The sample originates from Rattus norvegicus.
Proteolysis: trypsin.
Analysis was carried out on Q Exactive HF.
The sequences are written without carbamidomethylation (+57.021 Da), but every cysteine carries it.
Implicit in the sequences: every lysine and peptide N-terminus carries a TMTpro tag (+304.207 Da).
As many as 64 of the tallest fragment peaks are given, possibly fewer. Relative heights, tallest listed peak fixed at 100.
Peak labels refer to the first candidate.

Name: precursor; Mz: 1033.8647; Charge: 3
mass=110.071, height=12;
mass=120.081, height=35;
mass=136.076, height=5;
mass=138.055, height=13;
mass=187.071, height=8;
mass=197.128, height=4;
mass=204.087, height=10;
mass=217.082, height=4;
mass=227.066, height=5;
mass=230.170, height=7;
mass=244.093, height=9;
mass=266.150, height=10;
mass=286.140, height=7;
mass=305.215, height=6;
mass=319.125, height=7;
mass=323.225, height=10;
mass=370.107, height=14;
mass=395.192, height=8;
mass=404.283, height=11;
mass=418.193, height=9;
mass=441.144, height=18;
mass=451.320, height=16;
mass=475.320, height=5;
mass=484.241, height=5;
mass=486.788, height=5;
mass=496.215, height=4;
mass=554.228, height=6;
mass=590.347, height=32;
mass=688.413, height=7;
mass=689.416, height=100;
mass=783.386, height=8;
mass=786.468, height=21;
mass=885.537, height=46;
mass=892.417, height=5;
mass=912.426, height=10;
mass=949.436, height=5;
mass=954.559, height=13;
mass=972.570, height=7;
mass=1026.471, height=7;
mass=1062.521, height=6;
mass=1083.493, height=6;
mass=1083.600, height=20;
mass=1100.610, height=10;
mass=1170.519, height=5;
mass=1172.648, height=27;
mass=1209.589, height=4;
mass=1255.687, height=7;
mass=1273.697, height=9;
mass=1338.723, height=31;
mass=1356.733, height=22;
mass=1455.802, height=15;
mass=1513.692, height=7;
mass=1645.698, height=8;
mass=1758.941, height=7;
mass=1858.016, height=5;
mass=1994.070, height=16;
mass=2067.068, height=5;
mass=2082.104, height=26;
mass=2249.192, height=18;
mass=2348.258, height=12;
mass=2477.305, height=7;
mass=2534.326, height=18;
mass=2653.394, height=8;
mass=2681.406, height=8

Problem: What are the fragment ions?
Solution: {"y3 +GEN": 319.125, "y4 +V": 418.193, "y15": 1513.692, "b1 +V": 404.283, "b2 +A": 475.320, "b3 +D": 590.347, "b4 +V": 689.416, "b5 +P": 786.468, "b6 +V": 885.537, "b7 +S": 972.570, "b9 +EA": 1172.648, "b10 +T": 1273.697, "b15": 1758.941, "b16 +V": 1858.016, "b18 +HS": 2082.104, "y2-H2O": 244.093, "b7-H2O": 954.559, "b8-H2O": 1083.600, "b10-H2O": 1255.687, "b11-H2O": 1356.733, "b12-H2O": 1455.802, "int(AD)": 187.071, "int(VP)": 197.128, "int(SE)": 217.082, "int(ADV)": 286.140, "int(PVSEA)": 484.241, "imm. H": 110.071, "imm. F": 120.081, "whole tag": 305.215}

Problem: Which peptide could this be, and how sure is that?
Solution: VADVPVSEATTVLGDVHSPAVEGFVGEN (prob. 99%)

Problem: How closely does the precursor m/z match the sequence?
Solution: Calc. m/z 1033.8650, error -0.3 ppm.